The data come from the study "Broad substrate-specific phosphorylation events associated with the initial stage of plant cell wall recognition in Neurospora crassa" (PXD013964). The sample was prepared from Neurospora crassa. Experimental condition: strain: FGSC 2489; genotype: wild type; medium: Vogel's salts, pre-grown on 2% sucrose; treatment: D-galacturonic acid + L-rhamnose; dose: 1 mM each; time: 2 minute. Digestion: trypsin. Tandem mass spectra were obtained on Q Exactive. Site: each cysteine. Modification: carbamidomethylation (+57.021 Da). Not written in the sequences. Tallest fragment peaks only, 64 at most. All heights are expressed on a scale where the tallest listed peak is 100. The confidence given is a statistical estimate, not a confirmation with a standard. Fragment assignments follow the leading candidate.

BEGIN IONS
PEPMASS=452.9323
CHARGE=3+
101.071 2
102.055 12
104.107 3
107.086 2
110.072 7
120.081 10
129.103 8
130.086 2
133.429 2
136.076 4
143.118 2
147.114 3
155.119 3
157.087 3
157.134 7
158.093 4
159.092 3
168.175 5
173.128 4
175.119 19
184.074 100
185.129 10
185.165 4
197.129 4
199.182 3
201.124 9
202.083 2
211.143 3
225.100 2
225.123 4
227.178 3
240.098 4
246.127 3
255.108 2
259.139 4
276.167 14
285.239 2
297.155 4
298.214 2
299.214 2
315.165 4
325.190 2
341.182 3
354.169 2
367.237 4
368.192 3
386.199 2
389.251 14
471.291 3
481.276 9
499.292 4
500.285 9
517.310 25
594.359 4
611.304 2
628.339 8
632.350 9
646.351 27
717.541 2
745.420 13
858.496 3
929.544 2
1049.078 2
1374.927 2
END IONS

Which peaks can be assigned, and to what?
y1 +R (175.119) | y2 +T (276.167) | y3 +L (389.251) | y4 +Q (517.310) | y5 +E (646.351) | y6 +V (745.420) | y7 +L (858.496) | y8 +A (929.544) | b3 +GGS (202.083) | b4 +L (315.165) | b6 +LA (499.292) | y1-NH3 (158.093) | y2-NH3 (259.139) | y4-NH3 (500.285) | y5-H2O (628.339) | b3-H2O (184.074) | b4-H2O (297.155) | b6-H2O (481.276) | b7-H2O (594.359) | a6 (471.291) | LA-CO internal (157.134) | SL-CO internal (173.128) | LA internal (185.129) | SL internal (201.124) | LLA internal (298.214) | imm(Q) (101.071) | imm(E) (102.055)

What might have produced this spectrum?
GGSLLALVEQLTR - 99%

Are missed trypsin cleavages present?
None.

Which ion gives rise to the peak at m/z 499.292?
The peak at m/z 499.292 is b6: the first 6 residues (GGSLLA), charge 1+.

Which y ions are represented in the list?
y1, y2, y3, y4, y5, y6, y7 and y8.

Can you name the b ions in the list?
b3, b4 and b6.